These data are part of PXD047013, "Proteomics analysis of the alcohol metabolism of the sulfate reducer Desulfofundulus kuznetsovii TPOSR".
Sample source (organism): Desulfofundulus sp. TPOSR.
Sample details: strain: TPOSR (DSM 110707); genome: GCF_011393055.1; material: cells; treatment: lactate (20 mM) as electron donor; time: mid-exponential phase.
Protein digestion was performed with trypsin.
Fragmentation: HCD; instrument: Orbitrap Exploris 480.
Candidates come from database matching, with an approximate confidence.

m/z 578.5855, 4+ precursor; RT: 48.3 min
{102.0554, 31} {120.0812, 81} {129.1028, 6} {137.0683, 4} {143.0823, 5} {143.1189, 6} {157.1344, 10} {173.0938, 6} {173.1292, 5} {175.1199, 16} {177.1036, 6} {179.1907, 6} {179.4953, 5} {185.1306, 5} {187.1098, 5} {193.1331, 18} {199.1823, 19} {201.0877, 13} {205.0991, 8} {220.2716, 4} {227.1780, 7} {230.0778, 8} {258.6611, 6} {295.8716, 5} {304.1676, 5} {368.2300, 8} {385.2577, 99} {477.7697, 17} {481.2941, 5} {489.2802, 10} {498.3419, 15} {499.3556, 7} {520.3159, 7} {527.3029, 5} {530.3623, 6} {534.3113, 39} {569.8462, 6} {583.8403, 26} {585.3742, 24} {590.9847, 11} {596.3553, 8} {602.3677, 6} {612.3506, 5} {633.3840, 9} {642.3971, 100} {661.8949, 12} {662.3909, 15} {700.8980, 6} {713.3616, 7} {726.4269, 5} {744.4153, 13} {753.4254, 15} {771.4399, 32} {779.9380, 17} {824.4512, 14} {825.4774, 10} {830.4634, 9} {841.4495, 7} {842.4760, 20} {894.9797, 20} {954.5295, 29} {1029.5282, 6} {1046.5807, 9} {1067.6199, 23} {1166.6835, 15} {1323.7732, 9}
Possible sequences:
1) LLQNKEVELVVGFAEGSLPLR, probability 99%
Modifications: none
Elemental formula: C105H175N27O31
Theoretical neutral mass: 2310.2947 Da
Source protein: 4Fe-4S dicluster domain-containing protein (SAMN02745219_00971, A0A1M6DM77)
Residues: 15-35
Precursor neutral mass: 2310.313 Da
Peak labels: {"175.1199": "y1", "385.2577": "y3", "193.1331": "y3^2+", "498.3419": "y4", "585.3742": "y5", "642.3971": "y6", "771.4399": "y7", "842.4760": "y8", "1046.5807": "y10", "227.1780": "b2", "726.4269": "b6", "825.4774": "b7", "954.5295": "b8", "477.7697": "b8^2+", "1067.6199": "b9", "534.3113": "b9^2+", "1166.6835": "b10", "583.8403": "b10^2+", "633.3840": "b11^2+", "661.8949": "b12^2+", "368.2300": "y3-NH3", "753.4254": "y7-H2O", "199.1823": "a2", "173.0938": "int AE-CO", "177.1036": "int GF-CO", "201.0877": "int AE", "205.0991": "int GF", "304.1676": "int VGF", "102.0554": "imm(E)", "120.0812": "imm(F)", "662.3909": "b12^2+ iso1"}